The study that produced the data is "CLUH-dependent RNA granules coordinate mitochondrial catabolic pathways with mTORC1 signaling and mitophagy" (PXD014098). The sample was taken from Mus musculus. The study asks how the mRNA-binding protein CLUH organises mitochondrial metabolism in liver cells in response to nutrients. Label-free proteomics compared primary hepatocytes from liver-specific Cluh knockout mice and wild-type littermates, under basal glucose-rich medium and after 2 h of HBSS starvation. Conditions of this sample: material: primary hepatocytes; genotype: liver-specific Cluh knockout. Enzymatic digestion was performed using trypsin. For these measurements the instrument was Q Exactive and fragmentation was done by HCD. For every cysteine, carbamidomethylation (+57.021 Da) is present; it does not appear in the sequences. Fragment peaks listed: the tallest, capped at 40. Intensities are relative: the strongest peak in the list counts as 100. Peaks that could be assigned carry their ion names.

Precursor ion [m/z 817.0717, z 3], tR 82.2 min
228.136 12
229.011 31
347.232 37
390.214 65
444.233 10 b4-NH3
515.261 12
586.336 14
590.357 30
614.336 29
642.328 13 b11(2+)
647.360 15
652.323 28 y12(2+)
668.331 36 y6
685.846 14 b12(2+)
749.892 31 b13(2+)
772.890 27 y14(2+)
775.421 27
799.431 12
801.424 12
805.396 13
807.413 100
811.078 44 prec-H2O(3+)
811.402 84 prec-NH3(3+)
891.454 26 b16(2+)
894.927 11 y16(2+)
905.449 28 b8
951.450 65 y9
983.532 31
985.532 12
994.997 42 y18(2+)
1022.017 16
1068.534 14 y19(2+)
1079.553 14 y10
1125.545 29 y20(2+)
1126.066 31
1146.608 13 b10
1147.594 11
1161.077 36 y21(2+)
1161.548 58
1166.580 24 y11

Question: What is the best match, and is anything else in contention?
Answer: KANFSLEDIQHSKGPEPYSSSK [secure, 99%]